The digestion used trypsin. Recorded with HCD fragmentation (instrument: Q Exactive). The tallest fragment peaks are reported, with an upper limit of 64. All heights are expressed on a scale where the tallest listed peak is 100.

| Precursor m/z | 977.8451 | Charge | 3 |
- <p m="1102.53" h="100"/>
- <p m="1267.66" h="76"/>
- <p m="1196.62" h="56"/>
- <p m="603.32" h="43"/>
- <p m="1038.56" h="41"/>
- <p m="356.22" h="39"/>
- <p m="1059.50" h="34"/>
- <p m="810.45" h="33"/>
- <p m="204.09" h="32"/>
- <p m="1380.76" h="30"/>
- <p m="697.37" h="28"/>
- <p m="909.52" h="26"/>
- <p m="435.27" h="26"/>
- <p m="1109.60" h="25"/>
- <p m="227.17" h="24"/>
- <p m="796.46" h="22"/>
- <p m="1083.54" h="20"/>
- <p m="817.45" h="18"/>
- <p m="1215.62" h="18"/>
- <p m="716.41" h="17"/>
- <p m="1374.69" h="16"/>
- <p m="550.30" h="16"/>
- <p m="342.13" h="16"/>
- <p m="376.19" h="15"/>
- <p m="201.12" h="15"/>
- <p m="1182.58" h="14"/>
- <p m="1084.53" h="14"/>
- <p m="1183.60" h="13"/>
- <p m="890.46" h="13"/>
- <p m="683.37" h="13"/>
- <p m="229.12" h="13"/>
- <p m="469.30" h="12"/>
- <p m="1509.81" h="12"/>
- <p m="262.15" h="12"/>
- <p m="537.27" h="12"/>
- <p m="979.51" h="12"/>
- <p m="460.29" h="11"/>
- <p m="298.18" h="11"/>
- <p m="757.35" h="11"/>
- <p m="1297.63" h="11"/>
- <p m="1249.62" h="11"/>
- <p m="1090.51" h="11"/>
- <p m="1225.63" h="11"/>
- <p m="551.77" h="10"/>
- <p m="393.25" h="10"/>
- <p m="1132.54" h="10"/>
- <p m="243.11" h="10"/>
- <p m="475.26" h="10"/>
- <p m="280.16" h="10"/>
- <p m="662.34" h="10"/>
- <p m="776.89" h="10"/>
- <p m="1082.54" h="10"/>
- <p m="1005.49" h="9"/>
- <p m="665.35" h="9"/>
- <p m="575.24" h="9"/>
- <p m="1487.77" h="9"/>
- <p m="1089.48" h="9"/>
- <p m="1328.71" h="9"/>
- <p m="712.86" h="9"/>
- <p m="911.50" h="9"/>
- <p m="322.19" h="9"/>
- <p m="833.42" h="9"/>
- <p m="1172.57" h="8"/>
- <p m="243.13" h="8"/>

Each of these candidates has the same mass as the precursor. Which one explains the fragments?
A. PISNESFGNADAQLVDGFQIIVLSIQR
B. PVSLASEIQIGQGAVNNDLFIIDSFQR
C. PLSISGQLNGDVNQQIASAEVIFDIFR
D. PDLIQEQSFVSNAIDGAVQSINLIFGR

Candidate C: PLSISGQLNGDVNQQIASAEVIFDIFR. Matched b and y fragment ions: 1 for A, 2 for B, 15 for C and 0 for D.

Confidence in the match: confident
Peak identities: b3-H2O+ (280.16), b3+ (298.18), y2+ (322.19), internal IFD (376.19), b4-H2O+ (393.25), y3+ (435.27), y4+ (550.30), b7-H2O+ (665.35), b7+ (683.37), y5+ (697.37), b8+ (796.46), y6+ (810.45), y7+ (909.52), y8+ (1038.56), b11+ (1082.54), y9+ (1109.60), y10+ (1196.62), y11+ (1267.66), y12+ (1380.76)